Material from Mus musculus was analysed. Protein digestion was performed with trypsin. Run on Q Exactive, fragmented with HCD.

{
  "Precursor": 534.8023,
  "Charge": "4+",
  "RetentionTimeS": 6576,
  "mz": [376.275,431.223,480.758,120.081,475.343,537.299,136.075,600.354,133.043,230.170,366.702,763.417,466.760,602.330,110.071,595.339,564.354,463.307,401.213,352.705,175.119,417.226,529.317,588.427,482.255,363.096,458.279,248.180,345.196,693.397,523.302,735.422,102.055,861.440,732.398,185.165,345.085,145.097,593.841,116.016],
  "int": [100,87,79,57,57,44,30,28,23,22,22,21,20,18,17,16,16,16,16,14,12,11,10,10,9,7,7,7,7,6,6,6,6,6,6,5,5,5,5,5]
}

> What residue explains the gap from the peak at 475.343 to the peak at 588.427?
The match is leucine or isoleucine (L/I): gap 113.084, residue mass 113.084.

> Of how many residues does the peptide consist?
A total of 14 residues.

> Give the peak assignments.
  376.275 y(1) +K[+229.1629]
  475.343 y(2) +V
  588.427 y(3) +L
  345.196 b(1) +[+229.1629]-D
  482.255 b(2) +H
  595.339 b(3) +L
  732.398 b(4) +H
  366.702 b(4)++
  861.440 b(5) +E
  431.223 b(5)++
  480.758 b(6)++ +V
  537.299 b(7)++ +L
  593.841 b(8)++ +L
  466.760 y(6)-H2O++
  523.302 y(7)-H2O++
  345.085 internal-C[+57.0215]SD-H2O
  363.096 internal-C[+57.0215]SD
  102.055 imm. E
  110.071 imm. H
  133.043 imm. C(cam)
  230.170 intact tag

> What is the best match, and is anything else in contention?
[+229.1629]-DHLHEVLLC[+57.0215]SDLVK[+229.1629] [99%]